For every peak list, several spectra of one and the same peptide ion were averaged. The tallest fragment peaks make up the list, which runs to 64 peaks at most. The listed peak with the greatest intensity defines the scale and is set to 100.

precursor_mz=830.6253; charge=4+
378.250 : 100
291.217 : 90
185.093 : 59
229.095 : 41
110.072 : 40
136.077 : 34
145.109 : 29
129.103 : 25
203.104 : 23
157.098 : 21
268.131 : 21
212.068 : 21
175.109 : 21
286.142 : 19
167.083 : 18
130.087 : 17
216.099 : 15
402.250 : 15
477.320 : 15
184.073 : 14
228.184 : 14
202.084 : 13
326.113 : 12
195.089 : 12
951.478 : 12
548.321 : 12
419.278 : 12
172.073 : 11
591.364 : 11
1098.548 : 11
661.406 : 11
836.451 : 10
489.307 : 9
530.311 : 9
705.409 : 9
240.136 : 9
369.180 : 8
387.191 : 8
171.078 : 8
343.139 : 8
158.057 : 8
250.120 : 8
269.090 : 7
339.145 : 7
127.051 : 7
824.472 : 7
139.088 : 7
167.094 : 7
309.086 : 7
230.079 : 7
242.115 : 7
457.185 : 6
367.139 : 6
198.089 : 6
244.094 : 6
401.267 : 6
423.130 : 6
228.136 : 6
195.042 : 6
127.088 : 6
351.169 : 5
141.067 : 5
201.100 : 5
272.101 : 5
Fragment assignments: 378.250 y2 | 291.217 y1 | 110.072 imm H | 145.109 tag ion | 477.320 y3 | 951.478 y7 | 591.364 y4 | 1098.548 y8 | 836.451 y6 | 705.409 y5 | 343.139 int NNN | 230.079 int GDG | 457.185 int NNNN | 367.139 int GDGH
Likeliest peptide: [+144.1021]-GGNNNNTTTTTTTTSNMGDGHFDMNNVSK[+144.1021] (very likely, 90%)
Chemical formula: C126[13C]6H211N41[15N]2O53S2 | Monoisotopic mass: 3318.4721 Da | Intensity explained: 35% | Bonds covered: 8 of 28

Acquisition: The material is from Plasmodium falciparum. Frag. method: HCD.